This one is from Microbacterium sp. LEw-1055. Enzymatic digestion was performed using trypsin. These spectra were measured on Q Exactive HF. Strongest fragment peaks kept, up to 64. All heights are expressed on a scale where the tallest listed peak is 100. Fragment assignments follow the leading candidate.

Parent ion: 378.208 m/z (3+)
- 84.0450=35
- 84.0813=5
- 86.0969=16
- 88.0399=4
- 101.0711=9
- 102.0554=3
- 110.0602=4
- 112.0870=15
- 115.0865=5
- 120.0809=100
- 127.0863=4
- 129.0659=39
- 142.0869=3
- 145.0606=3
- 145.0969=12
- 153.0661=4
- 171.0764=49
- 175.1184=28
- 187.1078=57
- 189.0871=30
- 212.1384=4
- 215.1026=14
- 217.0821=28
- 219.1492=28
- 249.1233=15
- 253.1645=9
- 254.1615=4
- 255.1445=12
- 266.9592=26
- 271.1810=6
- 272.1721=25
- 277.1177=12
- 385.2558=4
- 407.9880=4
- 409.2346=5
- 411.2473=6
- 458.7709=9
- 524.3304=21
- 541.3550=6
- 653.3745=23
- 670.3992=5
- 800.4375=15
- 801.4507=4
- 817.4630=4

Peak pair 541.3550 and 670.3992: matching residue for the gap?
The step is 129.0442; glutamate (E) has residue mass 129.0426 and matches it.

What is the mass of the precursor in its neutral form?
1131.602 Da, where the mass equals 3 times (m/z − 1.00728).

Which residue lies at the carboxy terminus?
Arginine [R].

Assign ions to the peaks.
120.0809,imm(F)
187.1078,internal-DV-CO
84.0450,imm(E-H2O)
189.0871,a2
175.1184,y1
217.0821,b2
272.1721,y2
653.3745,y5-NH3
524.3304,y4-NH3
86.0969,imm(L/I)
112.0870,imm(R-NH3)
800.4375,y6-NH3
249.1233,internal-FE-CO
215.1026,internal-DV
277.1177,internal-FE
255.1445,y2-NH3
458.7709,y7 2+
541.3550,y4
411.2473,y3-NH3
271.1810,y4 2+
670.3992,y5
409.2346,y6 2+
817.4630,y6
88.0399,imm(D)
254.1615,y2-H2O
102.0554,imm(E)

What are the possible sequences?
TDVFELRPR
How sure: 99%
Lower-ranked matches: -

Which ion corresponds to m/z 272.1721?
m/z 272.1721 corresponds to y2, i.e. the last 2 residues (PR), charge 1+.

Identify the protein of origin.
ABC transporter ATP-binding protein (RSA3_12820, A0A147F5E1, Microbacterium testaceum), residues 71 to 79 (shared; other genes: 3).

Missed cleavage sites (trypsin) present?
No site was missed.